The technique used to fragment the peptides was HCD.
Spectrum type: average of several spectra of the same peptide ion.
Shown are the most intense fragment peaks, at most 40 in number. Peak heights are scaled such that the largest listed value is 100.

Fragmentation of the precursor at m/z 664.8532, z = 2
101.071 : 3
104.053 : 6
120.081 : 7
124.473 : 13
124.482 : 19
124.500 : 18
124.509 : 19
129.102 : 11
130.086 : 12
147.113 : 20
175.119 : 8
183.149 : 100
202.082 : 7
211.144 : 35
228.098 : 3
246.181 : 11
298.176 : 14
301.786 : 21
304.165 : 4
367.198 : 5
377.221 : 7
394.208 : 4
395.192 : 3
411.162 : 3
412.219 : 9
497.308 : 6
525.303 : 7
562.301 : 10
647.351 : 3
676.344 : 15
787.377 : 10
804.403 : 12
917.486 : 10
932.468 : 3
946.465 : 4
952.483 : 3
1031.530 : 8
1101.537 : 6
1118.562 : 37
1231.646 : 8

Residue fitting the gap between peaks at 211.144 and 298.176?
Subtraction gives 87.032, which matches the residue mass of serine (S) (87.032).

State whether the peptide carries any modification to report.
No, none.

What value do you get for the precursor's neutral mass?
It comes to 1327.692 Da, via (m/z − 1.00728) × 2.

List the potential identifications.
PLSNLQNGQMVK (near certain, 99%)

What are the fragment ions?
- y1, 147.11
- y2, 246.18
- y3, 377.22
- y5, 562.30
- y6, 676.34
- y7, 804.40
- y8, 917.49
- y9, 1031.53
- y10, 1118.56
- y11, 1231.65
- b2, 211.14
- b3, 298.18
- b4, 412.22
- b5, 525.30
- b9, 952.48
- y1-H2O, 129.10
- y1-NH3, 130.09
- y7-NH3, 787.38
- y10-NH3, 1101.54
- b4-H2O, 394.21
- b4-NH3, 395.19
- a2, 183.15
- a5, 497.31
- int. SN, 202.08
- immonium Q, 101.07
- immonium M, 104.05